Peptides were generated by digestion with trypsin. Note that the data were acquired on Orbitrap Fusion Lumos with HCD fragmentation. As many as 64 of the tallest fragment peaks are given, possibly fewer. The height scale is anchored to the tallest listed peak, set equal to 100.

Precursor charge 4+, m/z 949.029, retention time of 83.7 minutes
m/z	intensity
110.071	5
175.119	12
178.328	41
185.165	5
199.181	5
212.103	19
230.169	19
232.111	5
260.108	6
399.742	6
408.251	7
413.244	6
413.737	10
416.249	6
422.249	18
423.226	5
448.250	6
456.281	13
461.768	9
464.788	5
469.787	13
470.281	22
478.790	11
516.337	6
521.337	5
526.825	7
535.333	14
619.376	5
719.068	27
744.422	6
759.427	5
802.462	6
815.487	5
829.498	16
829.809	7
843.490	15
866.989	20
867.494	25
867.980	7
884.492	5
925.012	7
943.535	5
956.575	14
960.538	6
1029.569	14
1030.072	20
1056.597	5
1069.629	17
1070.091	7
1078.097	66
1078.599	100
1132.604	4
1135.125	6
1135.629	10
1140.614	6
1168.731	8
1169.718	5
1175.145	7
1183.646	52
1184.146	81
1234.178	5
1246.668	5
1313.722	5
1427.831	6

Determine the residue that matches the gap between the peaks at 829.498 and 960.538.
Gap: 131.040 | Match: methionine (M) | Residue mass: 131.040

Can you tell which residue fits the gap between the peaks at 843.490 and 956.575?
Gap: 113.085 | Match: leucine or isoleucine (L/I) | Residue mass: 113.084

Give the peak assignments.
175.119 y1 +R | 829.498 y7 | 960.538 y8 +M | 1246.668 y11 +NAT | 802.462 y12²⁺ +K(tmt) | 866.989 y13²⁺ +E | 1029.569 y16²⁺ +PID | 1078.097 y17²⁺ +P | 719.068 y17³⁺ | 1135.125 y18²⁺ +N | 1183.646 y19²⁺ +P | 516.337 b3 +TGK(tmt) | 744.422 b5 +NN | 843.490 b6 +V | 422.249 b6²⁺ | 956.575 b7 +L | 478.790 b7²⁺ | 535.333 b8²⁺ +I | 1168.731 b9 +V | 1427.831 b11 +C(cam)V | 413.244 b6-H2O²⁺ | 413.737 b6-NH3²⁺ | 469.787 b7-H2O²⁺ | 470.281 b7-NH3²⁺ | 526.825 b8-NH3²⁺ | 212.103 PN internal | 232.111 VC(cam)-CO internal | 260.108 VC(cam) internal | 423.226 PPID internal | 230.169 whole tag | 867.494 y13²⁺ M+1 | 1030.072 y16²⁺ M+1 | 1078.599 y17²⁺ M+1 | 1135.629 y18²⁺ M+1 | 1184.146 y19²⁺ M+1

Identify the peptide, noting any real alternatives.
TGK(tmt)NNVLIVC(cam)VPNPPIDEK(tmt)NATMPVTMLIR
Assignment confidence: 99%
Runners-up: none close